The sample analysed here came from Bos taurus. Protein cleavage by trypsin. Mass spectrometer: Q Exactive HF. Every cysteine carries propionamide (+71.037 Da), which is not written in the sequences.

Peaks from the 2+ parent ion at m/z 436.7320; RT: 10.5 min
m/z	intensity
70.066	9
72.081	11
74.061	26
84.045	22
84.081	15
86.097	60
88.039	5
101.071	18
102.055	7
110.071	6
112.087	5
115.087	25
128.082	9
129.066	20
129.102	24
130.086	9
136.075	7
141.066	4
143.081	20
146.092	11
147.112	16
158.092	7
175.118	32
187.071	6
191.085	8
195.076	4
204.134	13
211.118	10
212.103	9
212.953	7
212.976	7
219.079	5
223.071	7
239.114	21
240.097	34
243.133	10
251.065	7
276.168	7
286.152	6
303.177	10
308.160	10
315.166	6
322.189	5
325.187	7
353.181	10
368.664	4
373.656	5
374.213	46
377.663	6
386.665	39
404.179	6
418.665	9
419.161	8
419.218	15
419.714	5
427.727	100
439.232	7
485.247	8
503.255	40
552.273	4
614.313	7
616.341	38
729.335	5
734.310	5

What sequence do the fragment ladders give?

At charge 2+, a precursor m/z of 436.7320 gives a neutral mass of 871.449 Da.

y ions: C-terminus first, starting mass water plus a proton (19.018):
y1 175.118: +156.100 = R
y2 303.177: +128.059 = Q
y3 374.213: +71.036 = A
y4 503.255: +129.042 = E
y5 616.341: +113.086 = L/I
Step from the last y ion to MH+: 256.12 = a gap consistent with Q + Q

Combined: [256.12 Da]LEAQR. These steps give only the mass of each gap. L is written for L/I.

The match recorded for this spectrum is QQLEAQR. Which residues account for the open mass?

256.12 Da is QQ, whose residues add up to 256.117.
The whole peptide comes to 871.451 Da, against 871.449 measured.

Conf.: 99%
Fragment annotation: 84.045 (immonium E-H2O) | 86.097 (immonium L/I) | 101.071 (a_1) | 102.055 (immonium E) | 112.087 (immonium R-NH3) | 158.092 (y_1-NH3) | 175.118 (y_1) | 239.114 (b_2-H2O) | 240.097 (b_2-NH3) | 243.133 (int. LE) | 286.152 (y_2-NH3) | 303.177 (y_2) | 353.181 (b_3-NH3) | 374.213 (y_3) | 427.727 (precursor-H2O++) | 485.247 (y_4-H2O) | 503.255 (y_4) | 552.273 (b_5-H2O) | 616.341 (y_5)